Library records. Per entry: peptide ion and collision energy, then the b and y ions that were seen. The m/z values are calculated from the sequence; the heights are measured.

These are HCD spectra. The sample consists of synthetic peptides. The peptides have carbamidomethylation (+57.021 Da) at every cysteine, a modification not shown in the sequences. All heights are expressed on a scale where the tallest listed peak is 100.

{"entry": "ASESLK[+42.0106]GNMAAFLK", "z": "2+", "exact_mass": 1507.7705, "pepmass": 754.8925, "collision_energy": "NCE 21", "msms": [[147.113, 19, "y1"], [260.197, 36, "y2"], [407.265, 22, "y3"], [478.302, 21, "y4"], [488.235, 8, "b5"], [511.279, 9, "y9(2+)"], [549.340, 11, "y5"], [658.341, 31, "b6"], [675.858, 23, "y12(2+)"], [794.423, 9, "y7"], [851.444, 100, "y8"], [1021.550, 67, "y9"], [1134.634, 8, "y10"], [1221.666, 7, "y11"], [1249.588, 26, "b12"], [1362.672, 11, "b13"]]}

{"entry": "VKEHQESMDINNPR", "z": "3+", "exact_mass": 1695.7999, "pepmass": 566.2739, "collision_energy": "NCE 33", "msms": [[175.119, 8, "y1"], [228.171, 5, "b2"], [250.632, 1, "y4(2+)"], [272.172, 30, "y2"], [307.174, 3, "y5(2+)"], [311.669, 6, "b5(2+)"], [357.213, 3, "b3"], [376.190, 11, "b6(2+)"], [386.215, 20, "y3"], [419.706, 23, "b7(2+)"], [430.208, 2, "y7(2+)"], [485.227, 9, "b8(2+)"], [494.272, 12, "b4"], [500.258, 100, "y4"], [542.740, 42, "b9(2+)"], [599.282, 4, "b10(2+)"], [613.342, 53, "y5"], [622.331, 5, "b5"], [656.304, 2, "b11(2+)"], [670.804, 10, "y11(2+)"], [728.369, 79, "y6"], [735.326, 6, "y12(2+)"], [751.373, 6, "b6"], [799.373, 16, "y13(2+)"], [838.405, 8, "b7"], [859.409, 20, "y7"], [946.441, 20, "y8"], [969.446, 3, "b8"], [1075.484, 8, "y9"], [1084.473, 19, "b9"], [1197.557, 1, "b10"], [1203.542, 5, "y10"]]}

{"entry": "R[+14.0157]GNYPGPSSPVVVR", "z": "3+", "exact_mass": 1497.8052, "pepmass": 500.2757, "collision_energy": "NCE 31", "msms": [[175.119, 6, "y1"], [274.187, 2, "y2"], [285.192, 21, "y5(2+)"], [301.656, 4, "b5(2+)"], [328.708, 3, "y6(2+)"], [330.167, 3, "b6(2+)"], [342.188, 17, "b3"], [373.256, 13, "y3"], [420.751, 19, "y8(2+)"], [472.324, 13, "y4"], [497.788, 6, "y10(2+)"], [505.252, 86, "b4"], [569.377, 67, "y5"], [602.305, 1, "b5"], [656.409, 29, "y6"], [659.326, 100, "b6"], [743.441, 36, "y7"], [840.494, 28, "y8"], [843.411, 5, "b8"], [897.515, 26, "y9"], [930.443, 7, "b9"], [994.568, 3, "y10"]]}

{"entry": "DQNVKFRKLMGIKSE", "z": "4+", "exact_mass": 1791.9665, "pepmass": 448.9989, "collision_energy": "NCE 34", "msms": [[148.060, 88, "y1"], [235.092, 59, "y2"], [238.639, 3, "y4(2+)"], [244.093, 41, "b2"], [267.150, 2, "y5(2+)"], [332.670, 5, "y6(2+)"], [354.543, 1, "y9(3+)"], [358.136, 9, "b3"], [363.187, 63, "y3"], [377.221, 2, "b9(3+)"], [389.212, 2, "y7(2+)"], [403.566, 28, "y10(3+)"], [446.264, 25, "y11(3+)"], [453.260, 4, "y8(2+)"], [476.271, 17, "y4"], [479.287, 35, "y12(3+)"], [508.785, 3, "b8(2+)"], [517.301, 100, "y13(3+)"], [520.301, 5, "b13(3+)"], [531.310, 12, "y9(2+)"], [533.293, 62, "y5"], [549.312, 13, "b14(3+)"], [559.987, 6, "y14(3+)"], [565.327, 8, "b9(2+)"], [604.845, 30, "y10(2+)"], [659.358, 10, "b11(2+)"], [664.333, 15, "y6"], [668.892, 37, "y11(2+)"], [715.900, 4, "b12(2+)"], [718.426, 4, "y12(2+)"], [777.417, 3, "y7"]]}

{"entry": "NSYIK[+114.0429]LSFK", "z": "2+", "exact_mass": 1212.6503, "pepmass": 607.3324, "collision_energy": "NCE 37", "msms": [[147.113, 44, "y1"], [202.082, 44, "b2"], [294.181, 35, "y2"], [365.146, 51, "b3"], [381.213, 73, "y3"], [425.263, 8, "y6(2+)"], [494.297, 75, "y4"], [736.435, 100, "y5"], [849.519, 81, "y6"], [1012.583, 38, "y7"], [1099.615, 12, "y8"]]}

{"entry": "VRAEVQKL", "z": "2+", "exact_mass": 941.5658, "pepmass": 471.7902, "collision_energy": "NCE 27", "msms": [[132.102, 4, "y1"], [256.177, 2, "b2"], [260.197, 22, "y2"], [278.166, 1, "b5(2+)"], [342.195, 2, "b6(2+)"], [388.255, 2, "y3"], [406.243, 4, "b7(2+)"], [456.257, 18, "b4"], [487.324, 1, "y4"], [555.325, 45, "b5"], [683.383, 100, "b6"], [687.404, 2, "y6"], [811.478, 8, "b7"]]}

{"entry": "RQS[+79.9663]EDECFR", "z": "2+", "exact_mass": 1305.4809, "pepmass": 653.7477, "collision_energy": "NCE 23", "msms": [[175.119, 22, "y1"], [285.167, 59, "b2"], [322.187, 11, "y2"], [452.165, 19, "b3"], [482.218, 26, "y3"], [581.208, 14, "b4"], [611.261, 100, "y4"], [696.235, 80, "b5"], [726.288, 27, "y5"], [825.277, 22, "b6"], [855.330, 47, "y6"], [985.308, 10, "b7"], [1022.328, 43, "y7"], [1132.376, 12, "b8"]]}

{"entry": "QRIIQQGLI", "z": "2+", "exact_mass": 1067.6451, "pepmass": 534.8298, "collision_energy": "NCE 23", "msms": [[132.102, 18, "y1"], [245.186, 12, "y2"], [285.167, 3, "b2"], [302.207, 6, "y3"], [320.200, 2, "b5(2+)"], [384.230, 7, "b6(2+)"], [398.251, 3, "b3"], [412.741, 100, "b7(2+)"], [430.266, 8, "y4"], [469.283, 57, "b8(2+)"], [511.335, 21, "b4"], [558.325, 10, "y5"], [639.394, 23, "b5"], [767.452, 23, "b6"], [784.493, 1, "y7"], [824.474, 73, "b7"], [937.558, 33, "b8"]]}